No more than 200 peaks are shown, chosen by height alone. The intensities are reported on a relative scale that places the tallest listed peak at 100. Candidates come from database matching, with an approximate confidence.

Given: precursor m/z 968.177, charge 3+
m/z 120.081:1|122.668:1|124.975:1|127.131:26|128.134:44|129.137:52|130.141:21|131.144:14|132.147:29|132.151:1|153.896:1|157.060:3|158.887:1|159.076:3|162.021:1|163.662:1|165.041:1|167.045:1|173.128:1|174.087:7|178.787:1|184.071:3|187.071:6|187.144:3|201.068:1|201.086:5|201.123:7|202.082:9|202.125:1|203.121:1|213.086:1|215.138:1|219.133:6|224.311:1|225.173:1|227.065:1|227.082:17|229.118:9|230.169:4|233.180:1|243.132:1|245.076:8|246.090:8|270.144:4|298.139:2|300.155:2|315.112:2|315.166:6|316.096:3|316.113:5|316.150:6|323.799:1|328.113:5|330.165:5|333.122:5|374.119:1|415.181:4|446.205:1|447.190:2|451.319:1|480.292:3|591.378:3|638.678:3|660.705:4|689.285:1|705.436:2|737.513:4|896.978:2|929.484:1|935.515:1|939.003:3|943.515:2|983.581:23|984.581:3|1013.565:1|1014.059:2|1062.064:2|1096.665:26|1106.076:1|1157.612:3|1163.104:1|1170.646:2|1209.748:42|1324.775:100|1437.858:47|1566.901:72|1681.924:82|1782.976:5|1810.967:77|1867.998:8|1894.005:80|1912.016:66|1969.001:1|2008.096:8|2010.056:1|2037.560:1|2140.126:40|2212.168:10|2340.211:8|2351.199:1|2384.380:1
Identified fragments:
reporter ion: 127.131
reporter ion: 128.134
reporter ion: 129.137
reporter ion: 130.141
reporter ion: 131.144
reporter ion: 132.147
reporter ion: 132.151
DA-CO internal: 159.076
NS-CO internal: 174.087
NS-H2O internal: 184.071
DA internal: 187.071
TI-CO internal: 187.144
AE internal: 201.086
y2-H2O+: 201.123
NS internal: 202.082
y2-H2O+ isotope: 202.125
TI internal: 215.138
y2+: 219.133
ED-H2O internal: 227.065
DL internal: 229.118
LE internal: 243.132
ED internal: 245.076
MN internal: 246.090
IDA internal: 300.155
MNS-H2O internal: 315.112
y3-H2O+: 315.166
DAE internal: 316.113
y3-NH3+: 316.150
TID internal: 330.165
MNS internal: 333.122
EDE internal: 374.119
DAEV internal: 415.181
y4-H2O+: 446.205
y4-NH3+: 447.190
b1+: 737.513
b10-H2O++: 896.978
b3+: 983.581
b3+ isotope: 984.581
b4+: 1096.665
b14++: 1106.076
b5+: 1209.748
b6+: 1324.775
b7+: 1437.858
b8+: 1566.901
b9+: 1681.924
a10+: 1782.976
b10+: 1810.967
b11-H2O+: 1894.005
b11+: 1912.016
b13+: 2140.126
b15+: 2340.211
First choice: (+304.21)-K(+304.21)MDLIDLEDETIDAEVMNSL
Certainty: 0.90
Mods: a TMTpro tag on the N-terminus and a TMTpro tag on K1
Elemental formula: C112[13C]14H210N24[15N]4O44S2
Calculated mass: 2901.4848 Da
Bonds covered: 14 of 19
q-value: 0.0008
Source protein: Transitional endoplasmic reticulum ATPase (Vcp, P46462)
Organism: Rattus norvegicus
Measured neutral mass: 2901.509 Da
Cleavage: one end was not made by the enzyme

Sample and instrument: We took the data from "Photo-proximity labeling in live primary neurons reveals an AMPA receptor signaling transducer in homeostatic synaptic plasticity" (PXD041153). The origin of the sample is Rattus norvegicus. Sample details: material: primary neurons. Digestion protease: trypsin. Mass spectrometer: Orbitrap Exploris 480. Where isotope peaks gave a fragment's charge, it was converted to its singly charged m/z.